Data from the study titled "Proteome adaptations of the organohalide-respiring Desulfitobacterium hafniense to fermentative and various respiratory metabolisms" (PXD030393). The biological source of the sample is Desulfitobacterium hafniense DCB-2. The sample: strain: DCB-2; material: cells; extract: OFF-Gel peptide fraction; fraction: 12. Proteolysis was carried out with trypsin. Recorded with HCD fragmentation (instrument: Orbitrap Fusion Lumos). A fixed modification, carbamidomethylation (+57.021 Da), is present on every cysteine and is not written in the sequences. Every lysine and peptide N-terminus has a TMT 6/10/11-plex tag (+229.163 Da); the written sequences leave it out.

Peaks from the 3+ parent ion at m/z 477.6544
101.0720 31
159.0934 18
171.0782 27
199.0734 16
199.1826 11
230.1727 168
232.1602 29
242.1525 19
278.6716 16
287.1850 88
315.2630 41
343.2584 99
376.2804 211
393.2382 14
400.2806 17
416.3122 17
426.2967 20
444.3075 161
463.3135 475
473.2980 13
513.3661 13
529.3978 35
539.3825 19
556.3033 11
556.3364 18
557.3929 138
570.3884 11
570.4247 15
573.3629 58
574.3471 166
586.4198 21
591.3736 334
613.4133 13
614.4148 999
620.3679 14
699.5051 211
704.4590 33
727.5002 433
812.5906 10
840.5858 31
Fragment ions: 614.4148 [b4], 463.3135 [y2], 727.5002 [b5], 591.3736 [y3], 699.5051 [a5], 376.2804 [y1], 230.1727 [cleaved tag], 574.3471 [y3-NH3], 444.3075 [b2], 557.3929 [b3], 343.2584 [b1], 287.1850 [y3-H2O²⁺], 573.3629 [y3-H2O], 315.2630 [a1], 529.3978 [a3], 704.4590 [y4], 840.5858 [b6], 101.0720 [imm(Q)], 232.1602 [y2²⁺], 586.4198 [a4], 426.2967 [b2-H2O], 242.1525 [int(IQ)], 539.3825 [b3-H2O], 416.3122 [a2], 812.5906 [a6]
Top hit: LTLGLIQSK
Estimated confidence: 99%
Explained intensity: 94%
Bonds covered: 8 of 8
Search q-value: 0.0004
Neutral mass: 1429.941 Da
Residues whose order the peaks leave open: none